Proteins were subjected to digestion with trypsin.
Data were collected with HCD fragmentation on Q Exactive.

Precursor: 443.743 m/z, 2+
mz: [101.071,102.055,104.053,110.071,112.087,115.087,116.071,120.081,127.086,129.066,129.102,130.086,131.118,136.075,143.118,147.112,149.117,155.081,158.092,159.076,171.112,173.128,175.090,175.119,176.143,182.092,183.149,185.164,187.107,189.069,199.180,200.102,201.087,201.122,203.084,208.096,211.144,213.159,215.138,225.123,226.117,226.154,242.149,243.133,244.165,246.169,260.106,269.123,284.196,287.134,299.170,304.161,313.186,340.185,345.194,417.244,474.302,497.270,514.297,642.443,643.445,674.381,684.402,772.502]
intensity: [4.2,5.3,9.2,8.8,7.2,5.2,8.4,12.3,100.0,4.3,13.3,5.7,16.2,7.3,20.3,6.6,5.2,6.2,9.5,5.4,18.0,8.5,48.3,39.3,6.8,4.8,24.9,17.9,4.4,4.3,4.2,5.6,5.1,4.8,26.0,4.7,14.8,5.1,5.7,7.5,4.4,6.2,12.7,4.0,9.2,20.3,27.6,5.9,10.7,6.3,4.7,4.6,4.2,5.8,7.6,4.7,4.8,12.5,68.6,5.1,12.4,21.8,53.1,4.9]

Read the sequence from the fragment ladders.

For the precursor at m/z 443.743 in charge state 2+, the neutral mass is 885.471 Da.

From the C-terminus, the y series, with water plus one proton (19.018) as its origin:
y1 175.119: +156.101 = R
y2 304.161: +129.042 = E
y3 417.244: +113.083 = L/I
y4 514.297: +97.053 = P
y6 684.402: +170.105 = a gap consistent with A + V, or G + L/I
Subtracting the last y ion from MH+: 202.08 = a gap consistent with A + M, or D + S, or T + T

The b ladder begins at 1.007 (a proton) and is read from the N-terminus:
b2 203.084: +202.077 = a gap consistent with A + M, or D + S, or T + T
b3 260.106: +57.022 = G

Given the precursor mass, the b ion at 260.106 and the y ion at 514.297 break bonds that are 113.08 apart: L/I

What the steps support is <gap 202.077>GLPLER; they leave the rest open. Mass does not tell L from I, so L stands for either.

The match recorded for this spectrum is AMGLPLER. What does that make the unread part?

202.077: AM, 202.078 by calculation
Peptide mass: 885.474 Da (calculated).

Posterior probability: 99%
Assignments: y1 at 175.119, y2 at 304.161, y3 at 417.244, y4 at 514.297, y6 at 684.402, b2 at 203.084, b3 at 260.106, y1-17 at 158.092, y2-17 at 287.134, y4-17 at 497.270, a2 at 175.090, internal PLE at 340.185, immonium E at 102.055, immonium M at 104.053, immonium R-17 at 112.087